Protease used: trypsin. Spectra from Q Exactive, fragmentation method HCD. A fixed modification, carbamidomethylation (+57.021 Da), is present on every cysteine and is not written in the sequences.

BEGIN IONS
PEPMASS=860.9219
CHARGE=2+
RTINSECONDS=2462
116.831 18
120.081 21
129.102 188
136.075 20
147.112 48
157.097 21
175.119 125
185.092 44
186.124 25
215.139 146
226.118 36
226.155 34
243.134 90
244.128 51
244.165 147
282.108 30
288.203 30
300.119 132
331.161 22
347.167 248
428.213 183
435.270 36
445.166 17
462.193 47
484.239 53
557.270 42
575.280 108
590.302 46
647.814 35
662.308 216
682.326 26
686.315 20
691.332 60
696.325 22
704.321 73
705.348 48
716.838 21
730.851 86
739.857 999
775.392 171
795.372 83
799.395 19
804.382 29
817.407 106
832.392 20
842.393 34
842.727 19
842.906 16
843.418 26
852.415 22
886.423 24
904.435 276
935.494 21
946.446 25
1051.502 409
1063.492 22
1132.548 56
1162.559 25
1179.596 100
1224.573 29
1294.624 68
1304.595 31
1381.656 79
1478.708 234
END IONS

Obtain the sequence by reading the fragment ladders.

The precursor has m/z 860.9219 and charge 2+, which gives a neutral mass of 1719.829 Da.

The y ladder begins at 19.018 (water plus a proton) and is read from the C-terminus:
y1 175.119: +156.101 = R
y3 347.167: +172.048 = tentatively D + G, order unknown
y4 462.193: +115.026 = D
y5 575.280: +113.087 = L/I
y6 662.308: +87.028 = S
y7 775.392: +113.084 = L/I
y8 904.435: +129.043 = E
y9 1051.502: +147.067 = F
y10 1179.596: +128.094 = K
y11 1294.624: +115.028 = D
y12 1381.656: +87.032 = S
y13 1478.708: +97.052 = P
Taking the last y ion from MH+ leaves 242.13 = tentatively E + L/I, or K + N, order unknown

b series (read from the N-terminus; start 1.007, a proton):
b2 243.134: +242.127 = tentatively E + L/I, or K + N, order unknown
b? 817.407: +574.273 = a gap (residues unknown)
b? 946.446: +129.039 = E

These steps get as far as [gap 242.127]PSDKFELSLD[gap 172.048]R, leaving the gaps open. L stands for leucine or isoleucine, which have the same mass.

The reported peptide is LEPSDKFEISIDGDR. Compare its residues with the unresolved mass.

The gap of 242.127 is LE, calculated 242.127.
The gap of 172.048 is GD, calculated 172.048.
The whole peptide comes to 1719.832 Da, against 1719.829 measured.

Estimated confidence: almost certain
Matched peaks: F immonium (120.081), PS-28 internal (157.097), y1 (175.119), PS internal (185.092), a2 (215.139), b2 (243.134), DK internal (244.128), PSD-18 internal (282.108), PSD internal (300.119), SDK internal (331.161), y3 (347.167), PSDK internal (428.213), y4-17 (445.166), y4 (462.193), y5-18 (557.270), y5 (575.280), y10^2 (590.302), y11^2 (647.814), y6 (662.308), y12-18^2 (682.326), y12^2 (691.332), PSDKFE internal (704.321), y13-18^2 (730.851), y13^2 (739.857), y7 (775.392), y14-18^2 (795.372), b7-18 (799.395), y14^2 (804.382), b7 (817.407), precursor-17^2 (852.415), y8-18 (886.423), y8 (904.435), b8 (946.446), y9 (1051.502), y10 (1179.596), y11 (1294.624), y12 (1381.656), y13 (1478.708)